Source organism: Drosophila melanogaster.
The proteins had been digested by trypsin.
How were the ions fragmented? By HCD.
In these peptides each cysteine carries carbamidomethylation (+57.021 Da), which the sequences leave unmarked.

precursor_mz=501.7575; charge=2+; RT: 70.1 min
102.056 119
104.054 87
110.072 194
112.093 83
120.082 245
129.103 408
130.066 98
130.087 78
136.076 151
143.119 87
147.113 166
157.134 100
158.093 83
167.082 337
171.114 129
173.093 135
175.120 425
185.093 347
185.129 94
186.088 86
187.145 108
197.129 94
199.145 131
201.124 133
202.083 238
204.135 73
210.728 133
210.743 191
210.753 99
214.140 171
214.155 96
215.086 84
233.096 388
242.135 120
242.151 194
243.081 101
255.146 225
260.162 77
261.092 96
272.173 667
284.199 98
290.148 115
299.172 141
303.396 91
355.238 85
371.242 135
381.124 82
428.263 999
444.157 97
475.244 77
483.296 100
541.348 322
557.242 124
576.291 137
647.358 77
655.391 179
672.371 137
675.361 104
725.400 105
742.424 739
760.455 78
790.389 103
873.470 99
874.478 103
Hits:
1. EMSNLGVPR, 99%
Formula: C41H71N13O14S; Share of listed intensity explained: 50%; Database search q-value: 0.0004; Neutral mass: 1001.500 Da
Assignments:
102.056 119 a1
104.054 87 M immonium
110.072 194 unassigned
112.093 83 unassigned
120.082 245 unassigned
129.103 408 unassigned
130.066 98 unassigned
130.087 78 unassigned
136.076 151 unassigned
143.119 87 int LG-CO
147.113 166 unassigned
157.134 100 unassigned
158.093 83 y1-NH3
167.082 337 unassigned
171.114 129 int LG
173.093 135 unassigned
175.120 425 y1
185.093 347 unassigned
185.129 94 unassigned
186.088 86 unassigned
187.145 108 unassigned
197.129 94 int VP
199.145 131 unassigned
201.124 133 unassigned
202.083 238 int SN
204.135 73 unassigned
210.728 133 unassigned
210.743 191 unassigned
210.753 99 unassigned
214.140 171 unassigned
214.155 96 unassigned
215.086 84 unassigned
233.096 388 a2
242.135 120 unassigned
242.151 194 unassigned
243.081 101 b2-H2O
255.146 225 y2-NH3
260.162 77 unassigned
261.092 96 b2
272.173 667 y2
284.199 98 unassigned
290.148 115 unassigned
299.172 141 unassigned
303.396 91 unassigned
355.238 85 unassigned
371.242 135 y3
381.124 82 unassigned
428.263 999 y4
444.157 97 b4-H2O
475.244 77 unassigned
483.296 100 unassigned
541.348 322 y5
557.242 124 b5-H2O
576.291 137 unassigned
647.358 77 unassigned
655.391 179 y6
672.371 137 unassigned
675.361 104 unassigned
725.400 105 y7-NH3
742.424 739 y7
760.455 78 unassigned
790.389 103 unassigned
873.470 99 y8
874.478 103 y8 13C